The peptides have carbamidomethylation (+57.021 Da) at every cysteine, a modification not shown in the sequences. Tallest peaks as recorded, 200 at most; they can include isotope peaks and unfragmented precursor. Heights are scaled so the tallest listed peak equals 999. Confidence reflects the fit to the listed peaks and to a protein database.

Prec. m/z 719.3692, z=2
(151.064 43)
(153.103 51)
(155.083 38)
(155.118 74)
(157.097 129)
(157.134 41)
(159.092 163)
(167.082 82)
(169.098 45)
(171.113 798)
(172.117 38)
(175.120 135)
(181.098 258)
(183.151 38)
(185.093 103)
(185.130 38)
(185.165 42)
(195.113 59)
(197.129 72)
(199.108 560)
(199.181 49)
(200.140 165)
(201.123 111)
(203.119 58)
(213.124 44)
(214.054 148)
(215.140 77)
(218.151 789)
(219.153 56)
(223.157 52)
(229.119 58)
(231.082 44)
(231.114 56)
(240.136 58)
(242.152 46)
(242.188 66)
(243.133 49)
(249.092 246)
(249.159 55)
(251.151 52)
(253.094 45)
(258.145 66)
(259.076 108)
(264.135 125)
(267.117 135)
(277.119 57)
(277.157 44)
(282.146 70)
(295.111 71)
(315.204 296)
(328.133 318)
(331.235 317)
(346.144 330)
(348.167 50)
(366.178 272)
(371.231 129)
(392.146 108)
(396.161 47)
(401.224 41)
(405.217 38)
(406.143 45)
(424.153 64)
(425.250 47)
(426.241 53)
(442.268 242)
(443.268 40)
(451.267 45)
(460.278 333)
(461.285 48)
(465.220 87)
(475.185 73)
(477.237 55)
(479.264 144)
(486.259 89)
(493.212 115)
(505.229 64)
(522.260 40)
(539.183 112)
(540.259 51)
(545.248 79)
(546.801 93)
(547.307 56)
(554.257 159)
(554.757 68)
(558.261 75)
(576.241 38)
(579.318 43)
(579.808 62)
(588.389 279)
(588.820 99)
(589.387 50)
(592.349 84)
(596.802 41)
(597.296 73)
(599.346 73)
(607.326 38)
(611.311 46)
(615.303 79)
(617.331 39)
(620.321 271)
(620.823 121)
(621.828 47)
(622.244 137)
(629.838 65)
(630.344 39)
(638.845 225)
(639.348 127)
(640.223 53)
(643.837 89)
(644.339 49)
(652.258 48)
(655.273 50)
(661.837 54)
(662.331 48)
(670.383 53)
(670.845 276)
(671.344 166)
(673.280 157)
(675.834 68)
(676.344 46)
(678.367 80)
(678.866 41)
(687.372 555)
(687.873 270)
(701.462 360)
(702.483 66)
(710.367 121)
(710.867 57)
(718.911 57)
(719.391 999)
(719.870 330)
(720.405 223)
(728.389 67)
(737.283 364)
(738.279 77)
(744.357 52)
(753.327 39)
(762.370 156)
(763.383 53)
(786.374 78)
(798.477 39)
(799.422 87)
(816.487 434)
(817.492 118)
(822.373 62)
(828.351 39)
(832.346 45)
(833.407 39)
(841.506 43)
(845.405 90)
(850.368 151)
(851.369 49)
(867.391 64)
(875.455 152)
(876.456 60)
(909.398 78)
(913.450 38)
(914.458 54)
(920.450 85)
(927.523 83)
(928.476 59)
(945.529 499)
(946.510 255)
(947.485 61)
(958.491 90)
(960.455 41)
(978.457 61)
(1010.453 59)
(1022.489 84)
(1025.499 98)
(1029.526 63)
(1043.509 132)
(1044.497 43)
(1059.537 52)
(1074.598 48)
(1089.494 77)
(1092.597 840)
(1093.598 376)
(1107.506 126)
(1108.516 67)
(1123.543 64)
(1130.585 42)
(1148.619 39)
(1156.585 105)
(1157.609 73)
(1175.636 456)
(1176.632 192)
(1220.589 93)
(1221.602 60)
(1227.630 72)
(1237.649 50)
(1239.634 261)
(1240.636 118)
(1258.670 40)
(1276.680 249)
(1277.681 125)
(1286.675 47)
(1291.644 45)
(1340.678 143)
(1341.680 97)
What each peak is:
157.134,internal IA-CO
171.113,a2
172.117,a2 isotope
181.098,b2-H2O
185.130,internal IA
199.108,b2
200.140,y2-H2O
201.123,y2-NH3
215.140,internal EI-CO
218.151,y2
219.153,y2 isotope
229.119,internal DI
231.082,internal TM[Oxidation]-H2O
240.136,internal KE-H2O
242.188,internal IK
243.133,internal EI
249.092,internal TM[Oxidation]
258.145,internal KE
267.117,internal M[Oxidation]F-CO
277.119,internal FE
282.146,b3-CH4SO
295.111,internal M[Oxidation]F
328.133,b3-H2O
331.235,y3
346.144,b3
371.231,internal IKE
392.146,internal FED
396.161,internal TM[Oxidation]F
406.143,internal M[Oxidation]FE-H2O
424.153,internal M[Oxidation]FE
442.268,y4-H2O
443.268,y4-H2O isotope
460.278,y4
461.285,y4 isotope
465.220,a4
486.259,internal EDIK
493.212,b4
505.229,internal FEDI
539.183,internal M[Oxidation]FED
545.248,b9-H2O²⁺
546.801,y9²⁺
547.307,y9²⁺ isotope
554.257,b9²⁺
554.757,b9²⁺ isotope
558.261,b5-CH4SO
611.311,y10-H2O²⁺
620.321,y10²⁺
620.823,y10²⁺ isotope
638.845,y11-CH4SO²⁺
639.348,y11-CH4SO²⁺ isotope
661.837,y11-H2O²⁺
670.845,y11²⁺
671.344,y11²⁺ isotope
687.372,parent-CH4SO²⁺
687.873,parent-CH4SO²⁺ isotope
701.462,y6
710.367,parent-H2O²⁺
710.867,parent-H2O²⁺ isotope
737.283,b6
738.279,b6 isotope
786.374,b7-CH4SO
798.477,y7-H2O
816.487,y7
817.492,y7 isotope
822.373,a7
850.368,b7
851.369,b7 isotope
927.523,y8-H2O
945.529,y8
960.455,b8-H2O
978.457,b8
1043.509,b9-CH4SO
1089.494,b9-H2O
1092.597,y9
1093.598,y9 isotope
1107.506,b9
1108.516,b9 isotope
1156.585,b10-CH4SO
1175.636,y10-CH4SO
1176.632,y10-CH4SO isotope
1220.589,b10
1221.602,b10 isotope
1227.630,b11-CH4SO
1239.634,y10
1240.636,y10 isotope
1276.680,y11-CH4SO
1277.681,y11-CH4SO isotope
1340.678,y11
1341.680,y11 isotope
Candidate peptides:
  PTM[Oxidation]FEDIKEIAK (confidence 0.99)
Molecular formula: C64H104N14O21S | Theoretical neutral mass: 1436.7221 Da | Bond coverage: 10 of 11 | Stretches of unproven order: A11-K12

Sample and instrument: Organism(s): Bombyx mori. Experimental condition: material: whole animal; time: pupa, day 3 post-pupation; stage: pupa. The proteins underwent trypsin digestion. MS/MS on Orbitrap Exploris 480, fragmentation by HCD.